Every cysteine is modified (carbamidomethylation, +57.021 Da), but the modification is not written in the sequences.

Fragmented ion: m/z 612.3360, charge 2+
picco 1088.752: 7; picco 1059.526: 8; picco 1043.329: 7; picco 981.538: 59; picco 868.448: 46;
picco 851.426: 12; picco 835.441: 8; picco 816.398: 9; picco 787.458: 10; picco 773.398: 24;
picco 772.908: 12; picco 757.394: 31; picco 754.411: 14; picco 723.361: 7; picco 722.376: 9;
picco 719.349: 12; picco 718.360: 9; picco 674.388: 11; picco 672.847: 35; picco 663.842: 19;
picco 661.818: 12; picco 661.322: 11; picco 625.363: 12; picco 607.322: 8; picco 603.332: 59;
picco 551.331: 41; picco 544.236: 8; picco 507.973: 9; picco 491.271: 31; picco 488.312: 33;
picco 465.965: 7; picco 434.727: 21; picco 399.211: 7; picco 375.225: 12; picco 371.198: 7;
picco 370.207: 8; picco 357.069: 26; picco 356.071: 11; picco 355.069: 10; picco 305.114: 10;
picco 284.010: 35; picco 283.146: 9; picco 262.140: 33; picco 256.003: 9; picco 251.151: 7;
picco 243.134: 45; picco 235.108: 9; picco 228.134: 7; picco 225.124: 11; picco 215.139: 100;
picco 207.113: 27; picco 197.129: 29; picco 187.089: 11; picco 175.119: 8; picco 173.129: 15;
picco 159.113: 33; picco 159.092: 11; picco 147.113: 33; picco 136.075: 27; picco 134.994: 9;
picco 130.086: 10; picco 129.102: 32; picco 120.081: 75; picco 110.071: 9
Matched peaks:
* 147.113 = y(1)+
* 262.140 = y(2)+
* 375.225 = y(3)+
* 488.312 = y(4)+
* 625.363 = y(5)+
* 754.411 = y(6)+
* 868.448 = y(7)+
* 434.727 = y(7)++
* 981.538 = y(8)+
* 491.271 = y(8)++
* 243.134 = b(2)+
* 129.102 = y(1)-H2O+
* 130.086 = y(1)-NH3+
* 851.426 = y(7)-NH3+
* 225.124 = b(2)-H2O+
* 718.360 = b(6)-H2O+
* 215.139 = a(2)+
* 603.332 = p-H2O++
* 228.134 = int. LN
* 251.151 = int. HL
* 110.071 = imm. H
Possible peptides:
* EILNEHLLDK: 0.99
PTMs: none
Elemental formula: C54H90N14O18
Monoisotopic mass: 1222.6558 Da
Precursor error: +1.4 ppm
Matched intensity: 46%
Bonds covered: 8 of 9
Protein match: WASH complex subunit 4 (WASHC4, Q2M389)
Position in protein: 666-675
Organism: Homo sapiens
Order taken from the database: E1-I2

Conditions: The material is from Homo sapiens. Fragmentation technique: HCD.